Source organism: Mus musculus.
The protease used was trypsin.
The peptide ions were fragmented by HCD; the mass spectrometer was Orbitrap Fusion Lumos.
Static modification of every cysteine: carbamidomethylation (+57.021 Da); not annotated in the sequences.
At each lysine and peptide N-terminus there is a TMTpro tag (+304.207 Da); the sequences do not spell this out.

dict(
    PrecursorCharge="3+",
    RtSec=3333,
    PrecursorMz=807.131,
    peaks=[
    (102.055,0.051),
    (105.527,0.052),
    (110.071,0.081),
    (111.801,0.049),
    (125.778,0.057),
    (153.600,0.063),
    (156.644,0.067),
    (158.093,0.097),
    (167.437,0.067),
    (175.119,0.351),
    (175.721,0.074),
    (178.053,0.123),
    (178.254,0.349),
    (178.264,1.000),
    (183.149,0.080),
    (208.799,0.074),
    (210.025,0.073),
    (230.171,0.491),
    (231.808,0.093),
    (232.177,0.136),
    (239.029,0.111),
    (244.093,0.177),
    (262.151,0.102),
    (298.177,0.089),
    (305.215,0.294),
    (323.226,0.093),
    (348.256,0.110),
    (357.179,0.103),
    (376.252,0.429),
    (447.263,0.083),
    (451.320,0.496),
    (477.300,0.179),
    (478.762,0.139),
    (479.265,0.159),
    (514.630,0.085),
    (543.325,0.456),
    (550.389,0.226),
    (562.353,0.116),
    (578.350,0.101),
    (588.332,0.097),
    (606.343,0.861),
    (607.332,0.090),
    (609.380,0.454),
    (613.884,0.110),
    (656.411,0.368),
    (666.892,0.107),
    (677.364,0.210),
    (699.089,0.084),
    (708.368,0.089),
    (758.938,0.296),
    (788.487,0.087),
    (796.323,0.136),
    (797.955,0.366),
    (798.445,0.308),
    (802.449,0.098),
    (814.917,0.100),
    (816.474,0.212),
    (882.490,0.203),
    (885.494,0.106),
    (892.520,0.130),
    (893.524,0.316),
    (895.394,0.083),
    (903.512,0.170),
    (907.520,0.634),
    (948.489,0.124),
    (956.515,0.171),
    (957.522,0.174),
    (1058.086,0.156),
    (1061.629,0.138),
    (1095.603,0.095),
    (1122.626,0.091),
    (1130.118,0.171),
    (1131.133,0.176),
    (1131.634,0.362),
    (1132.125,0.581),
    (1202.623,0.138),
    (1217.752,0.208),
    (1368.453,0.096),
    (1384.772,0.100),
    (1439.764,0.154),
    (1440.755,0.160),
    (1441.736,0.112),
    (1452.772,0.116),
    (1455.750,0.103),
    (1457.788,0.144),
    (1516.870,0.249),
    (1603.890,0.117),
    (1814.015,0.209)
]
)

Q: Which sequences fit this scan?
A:
- ATEPLSPSDKELPLASR: 99%

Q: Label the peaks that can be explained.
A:
606.34: b3
907.52: y14++
543.33: y5
609.38: y8++
376.25: b1
656.41: y6
175.12: y1
758.94: y11++
305.22: cleaved tag
1516.87: y11
816.47: b5
1814.02: y14
1217.75: y8
882.49: b11++
477.30: b2
903.51: b6
1202.62: b9
1603.89: y12
348.26: a1
666.89: y9++
885.49: b6-H2O
262.15: y2
578.35: a3
802.45: y12++
158.09: y1-NH3
588.33: b3-H2O
298.18: int PLS
788.49: a5
102.06: immonium E

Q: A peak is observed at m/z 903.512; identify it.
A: The signal at m/z 903.512 corresponds to b6, namely the first 6 residues (ATEPLS), charge 1+.

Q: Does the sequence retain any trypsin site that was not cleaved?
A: Yes, 1: after K10.

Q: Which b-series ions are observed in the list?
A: b1, b2, b3, b5, b6, b9 and b11.

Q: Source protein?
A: ATP-dependent RNA helicase SUPV3L1, mitochondrial (Supv3l1, Q80YD1), residues 720 to 736.